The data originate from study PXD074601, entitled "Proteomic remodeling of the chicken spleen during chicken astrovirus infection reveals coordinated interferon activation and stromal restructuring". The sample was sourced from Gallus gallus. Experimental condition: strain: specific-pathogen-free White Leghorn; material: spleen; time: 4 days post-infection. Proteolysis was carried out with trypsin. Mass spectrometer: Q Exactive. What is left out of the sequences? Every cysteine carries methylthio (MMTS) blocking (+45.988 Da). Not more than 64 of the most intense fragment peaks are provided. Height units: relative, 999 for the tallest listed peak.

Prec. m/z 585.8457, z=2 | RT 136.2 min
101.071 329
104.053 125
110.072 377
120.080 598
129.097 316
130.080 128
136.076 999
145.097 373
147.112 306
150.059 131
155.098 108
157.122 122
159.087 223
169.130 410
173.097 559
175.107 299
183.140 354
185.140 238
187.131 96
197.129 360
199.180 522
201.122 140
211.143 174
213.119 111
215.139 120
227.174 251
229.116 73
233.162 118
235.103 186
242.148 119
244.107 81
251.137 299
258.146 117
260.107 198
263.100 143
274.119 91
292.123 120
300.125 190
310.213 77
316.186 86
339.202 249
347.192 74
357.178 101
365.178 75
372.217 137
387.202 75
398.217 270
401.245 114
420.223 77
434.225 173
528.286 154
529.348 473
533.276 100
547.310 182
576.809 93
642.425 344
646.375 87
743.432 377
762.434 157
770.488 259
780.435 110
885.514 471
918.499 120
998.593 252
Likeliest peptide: TALDQLGALLR, 99%
Modified residues: none
Precursor error: +0.0 ppm
Explained intensity: 18%
Bonds covered: 5 of 10
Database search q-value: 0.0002
Stretches of unproven order: T1-A2, G7-R11
Fragment ions:
- 529.348: y5
- 642.425: y6
- 770.488: y7
- 885.514: y8
- 998.593: y9
- 145.097: a2
- 101.071: imm Q
Likely interfering peptide: IHFPLATYAPVISAEK [z=3] - y1 147.112, y3 347.192, b3 398.217, y4 434.225, y5 547.310, y6 646.375, y7 743.432, b7 780.435